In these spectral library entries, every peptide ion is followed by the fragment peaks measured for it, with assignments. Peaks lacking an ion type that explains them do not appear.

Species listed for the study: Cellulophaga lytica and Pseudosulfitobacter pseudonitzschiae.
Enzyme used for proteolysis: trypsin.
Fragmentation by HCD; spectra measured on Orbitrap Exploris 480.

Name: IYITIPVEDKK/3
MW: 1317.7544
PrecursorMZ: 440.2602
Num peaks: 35
129.102 16 y1-H2O
130.086 2 y1-NH3
136.076 50 immonium Y
147.113 5 y1
169.134 9 int PV-CO
187.144 18 int IT-CO
197.128 14 int PV
215.139 16 int IT
244.129 3 int DK
249.160 57 a2
257.198 2 y2-H2O
275.208 15 y2
277.155 30 b2
310.213 8 int IPV
326.170 5 int PVE
349.196 4 y6-H2O++
355.162 1 int EDK-H2O
358.203 34 y6++
360.192 12 int YIT-H2O
373.173 2 int EDK
378.203 12 int YIT
390.238 11 b3
414.744 3 y7++
463.289 2 a4
473.277 14 b4-H2O
491.287 11 b4
501.268 7 y4-H2O
519.278 17 y4
569.293 12 int PVEDK
586.358 4 b5-H2O
618.344 13 y5
697.387 4 y6-H2O
715.399 100 y6
828.483 12 y7
929.532 24 b8
Confidence in the match: confident

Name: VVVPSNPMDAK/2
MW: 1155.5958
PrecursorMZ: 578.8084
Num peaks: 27
129.102 8 y1-H2O
130.087 2 y1-NH3
147.113 5 y1
171.149 45 a2
185.092 3 int PS
197.129 2 int VP
199.144 80 b2
201.123 4 y2-NH3
218.151 9 y2
281.126 3 int PSN-H2O
298.213 7 b3
299.135 6 int PSN
315.167 2 y3-H2O
333.179 3 y3
344.126 3 int PMD
415.165 2 int PMDA
430.203 40 y8++
479.737 10 y9++
527.231 2 int PSNPM
543.258 2 y5-H2O
561.271 24 y5
570.297 4 p-NH3++
642.256 14 int PSNPMD
675.314 9 y6
762.346 16 y7
859.399 100 y8
958.467 25 y9
Confidence in the match: confident

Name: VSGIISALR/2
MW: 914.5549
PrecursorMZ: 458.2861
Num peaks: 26
143.118 12 int GI-CO
159.113 29 a2
169.098 4 b2-H2O
171.114 2 int GI
175.119 15 y1
183.114 3 int IS-H2O
187.108 20 b2
199.181 5 int II-CO
201.124 17 int IS
226.119 22 b3-H2O
227.176 2 int II
244.130 13 b3
258.147 9 int SGI
271.178 4 y2-NH3
280.184 2 y5++
288.205 3 y2
342.211 2 y3-NH3
359.241 8 y3
371.231 3 int SGII
446.272 49 y4
542.330 3 y5-NH3
559.357 100 y5
672.442 10 y6
729.463 96 y7
798.481 5 y8-H2O
816.495 97 y8
Confidence in the match: confident